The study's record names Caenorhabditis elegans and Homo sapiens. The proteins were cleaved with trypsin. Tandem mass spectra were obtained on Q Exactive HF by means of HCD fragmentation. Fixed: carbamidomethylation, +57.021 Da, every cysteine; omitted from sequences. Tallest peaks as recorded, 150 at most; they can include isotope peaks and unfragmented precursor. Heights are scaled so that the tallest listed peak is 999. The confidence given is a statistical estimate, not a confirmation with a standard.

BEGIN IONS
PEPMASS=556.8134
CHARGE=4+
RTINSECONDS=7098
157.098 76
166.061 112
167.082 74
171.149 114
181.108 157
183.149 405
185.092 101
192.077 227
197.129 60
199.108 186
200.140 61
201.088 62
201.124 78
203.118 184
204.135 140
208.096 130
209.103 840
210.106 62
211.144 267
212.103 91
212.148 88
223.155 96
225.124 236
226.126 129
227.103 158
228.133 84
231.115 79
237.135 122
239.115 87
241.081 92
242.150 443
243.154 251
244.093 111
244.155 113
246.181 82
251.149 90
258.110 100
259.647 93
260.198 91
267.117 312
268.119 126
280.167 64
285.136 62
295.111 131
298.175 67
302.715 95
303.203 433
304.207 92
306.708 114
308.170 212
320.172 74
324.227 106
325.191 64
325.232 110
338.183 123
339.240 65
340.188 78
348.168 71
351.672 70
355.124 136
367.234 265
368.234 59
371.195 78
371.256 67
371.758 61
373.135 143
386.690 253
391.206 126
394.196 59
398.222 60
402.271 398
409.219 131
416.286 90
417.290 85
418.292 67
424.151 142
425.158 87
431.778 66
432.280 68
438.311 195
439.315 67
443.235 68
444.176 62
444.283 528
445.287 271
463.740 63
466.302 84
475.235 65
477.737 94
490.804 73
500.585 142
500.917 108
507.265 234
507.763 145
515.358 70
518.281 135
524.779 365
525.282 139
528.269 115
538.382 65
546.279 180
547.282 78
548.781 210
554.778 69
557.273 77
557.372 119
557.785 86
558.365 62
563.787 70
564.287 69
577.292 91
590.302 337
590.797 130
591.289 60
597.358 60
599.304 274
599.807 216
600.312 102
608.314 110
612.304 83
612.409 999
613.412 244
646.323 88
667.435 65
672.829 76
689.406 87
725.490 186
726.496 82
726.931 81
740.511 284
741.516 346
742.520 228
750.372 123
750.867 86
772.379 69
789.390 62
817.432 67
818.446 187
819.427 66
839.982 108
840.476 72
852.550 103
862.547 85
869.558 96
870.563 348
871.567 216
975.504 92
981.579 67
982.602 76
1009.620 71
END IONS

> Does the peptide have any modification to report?
None.

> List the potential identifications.
AHVTHPELQTTFHLPIVGVK
How sure: secure, 99%

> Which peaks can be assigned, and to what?
a2 (181.11) | b2 (209.10) | b2+i (210.11) | y2 (246.18) | y3 (303.20) | y3+i (304.21) | y6(2+) (306.71) | b3 (308.17) | int. HVT-18 (320.17) | int. LPI (324.23) | int. HVT (338.18) | int. PEL (340.19) | int. PIVG (367.23) | int. PIVG+i (368.23) | int. ELQ (371.20) | b7(2+) (386.69) | b4-18 (391.21) | int. FHL (398.22) | y4 (402.27) | b4 (409.22) | y8(2+) (431.78) | y8(2+)+i (432.28) | b8(2+) (443.24) | int. PIVGV (466.30) | b13(3+) (500.59) | b13(3+)+i (500.92) | b9(2+) (507.27) | b9(2+)+i (507.76) | y5 (515.36) | a5 (518.28) | b5-18 (528.27) | b5 (546.28) | b5+i (547.28) | b10-18(2+) (548.78) | y11-18(2+) (597.36) | b11-18(2+) (599.30) | b11-18(2+)+i (599.81) | b11-18(2+)+2i (600.31) | b11(2+) (608.31) | y6 (612.41) | y6+i (613.41) | y7 (725.49) | y7+i (726.50) | y13(2+) (726.93) | b13(2+) (750.37) | b13(2+)+i (750.87) | b7 (772.38) | y15(2+) (839.98) | y15(2+)+i (840.48) | y8 (862.55) | y9 (1009.62)

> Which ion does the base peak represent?
The m/z 612.409 peak is y6, meaning the last 6 residues (PIVGVK), charge 1+.